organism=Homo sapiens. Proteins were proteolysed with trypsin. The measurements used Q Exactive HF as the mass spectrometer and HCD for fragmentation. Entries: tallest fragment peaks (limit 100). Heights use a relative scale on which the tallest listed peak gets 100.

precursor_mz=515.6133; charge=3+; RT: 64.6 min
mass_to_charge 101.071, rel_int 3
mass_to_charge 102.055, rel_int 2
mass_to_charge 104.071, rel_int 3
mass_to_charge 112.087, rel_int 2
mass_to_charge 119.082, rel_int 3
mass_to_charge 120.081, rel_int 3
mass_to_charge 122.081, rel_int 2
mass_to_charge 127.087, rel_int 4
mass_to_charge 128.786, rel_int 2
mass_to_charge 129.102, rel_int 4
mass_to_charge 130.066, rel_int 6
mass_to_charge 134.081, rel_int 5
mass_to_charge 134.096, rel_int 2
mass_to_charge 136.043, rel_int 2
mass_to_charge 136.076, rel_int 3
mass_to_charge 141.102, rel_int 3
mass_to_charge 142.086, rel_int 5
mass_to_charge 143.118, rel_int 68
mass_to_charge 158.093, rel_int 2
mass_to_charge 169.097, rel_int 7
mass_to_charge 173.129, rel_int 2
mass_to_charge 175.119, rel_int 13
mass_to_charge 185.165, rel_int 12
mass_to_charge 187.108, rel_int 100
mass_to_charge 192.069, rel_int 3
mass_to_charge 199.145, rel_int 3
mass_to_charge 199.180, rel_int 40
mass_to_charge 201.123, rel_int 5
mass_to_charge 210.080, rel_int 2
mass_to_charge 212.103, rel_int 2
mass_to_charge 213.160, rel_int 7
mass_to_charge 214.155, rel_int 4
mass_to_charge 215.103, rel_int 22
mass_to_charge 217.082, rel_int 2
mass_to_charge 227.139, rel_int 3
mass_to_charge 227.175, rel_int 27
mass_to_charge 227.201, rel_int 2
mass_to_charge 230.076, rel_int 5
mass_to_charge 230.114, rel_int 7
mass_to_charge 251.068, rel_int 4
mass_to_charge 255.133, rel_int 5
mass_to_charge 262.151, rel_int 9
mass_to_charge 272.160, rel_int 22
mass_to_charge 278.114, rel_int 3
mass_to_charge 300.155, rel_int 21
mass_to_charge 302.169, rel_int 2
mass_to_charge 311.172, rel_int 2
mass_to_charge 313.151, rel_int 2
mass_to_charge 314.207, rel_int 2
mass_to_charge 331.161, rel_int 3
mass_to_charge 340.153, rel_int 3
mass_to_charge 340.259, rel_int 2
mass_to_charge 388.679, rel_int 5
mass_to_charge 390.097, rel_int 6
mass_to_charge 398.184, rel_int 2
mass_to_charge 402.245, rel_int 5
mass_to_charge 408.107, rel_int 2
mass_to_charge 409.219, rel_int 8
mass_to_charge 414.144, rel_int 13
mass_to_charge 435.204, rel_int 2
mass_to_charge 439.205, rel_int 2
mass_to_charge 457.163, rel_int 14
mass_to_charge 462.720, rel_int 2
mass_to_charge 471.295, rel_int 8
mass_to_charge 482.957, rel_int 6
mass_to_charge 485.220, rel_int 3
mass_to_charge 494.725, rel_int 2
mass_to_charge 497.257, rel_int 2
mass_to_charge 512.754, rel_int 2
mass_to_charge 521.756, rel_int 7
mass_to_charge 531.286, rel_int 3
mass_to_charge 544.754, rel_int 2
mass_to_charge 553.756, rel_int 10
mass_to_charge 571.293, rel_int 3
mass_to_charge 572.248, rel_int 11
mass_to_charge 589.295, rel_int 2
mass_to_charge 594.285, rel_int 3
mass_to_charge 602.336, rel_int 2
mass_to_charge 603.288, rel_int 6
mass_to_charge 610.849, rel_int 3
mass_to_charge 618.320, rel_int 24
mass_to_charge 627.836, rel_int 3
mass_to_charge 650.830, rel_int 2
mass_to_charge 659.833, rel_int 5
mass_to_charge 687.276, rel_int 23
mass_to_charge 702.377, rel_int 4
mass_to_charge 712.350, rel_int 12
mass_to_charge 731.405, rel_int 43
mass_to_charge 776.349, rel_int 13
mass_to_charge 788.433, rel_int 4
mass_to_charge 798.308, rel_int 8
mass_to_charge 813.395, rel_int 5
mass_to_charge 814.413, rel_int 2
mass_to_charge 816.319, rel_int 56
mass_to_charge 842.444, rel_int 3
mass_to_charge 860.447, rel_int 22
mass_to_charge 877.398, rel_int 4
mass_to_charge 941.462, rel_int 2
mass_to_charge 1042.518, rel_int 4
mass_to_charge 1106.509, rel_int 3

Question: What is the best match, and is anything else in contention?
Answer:
- ILIVTQTPH[+57.0215]YM[+15.9949]R: 90%

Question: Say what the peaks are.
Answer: 199.180 [a2+], 227.175 [b2+], 776.349 [y5+], 175.119 [y1+], 712.350 [y5-CH4SO+], 553.756 [y8++], 521.756 [y8-CH4SO++], 603.288 [y9++], 388.679 [y5++], 659.833 [y10++], 813.395 [y6-CH4SO+], 877.398 [y6+], 1106.509 [y8+], 485.220 [y3+], 101.071 [imm. Q], 627.836 [y10-CH4SO++], 571.293 [y9-CH4SO++], 340.153 [y4++], 136.076 [imm. Y], 594.285 [y9-H2O++], 650.830 [y10-H2O++], 941.462 [y7-CH4SO+], 544.754 [y8-H2O++], 439.205 [y6++], 158.093 [y1-NH3+], 340.259 [b3+], 112.087 [imm. R-NH3]

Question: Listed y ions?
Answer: y1, y3, y4, y5, y6, y8, y9 and y10.

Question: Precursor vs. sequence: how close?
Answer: The calculated m/z is 515.6133, so the error is 0.0 ppm.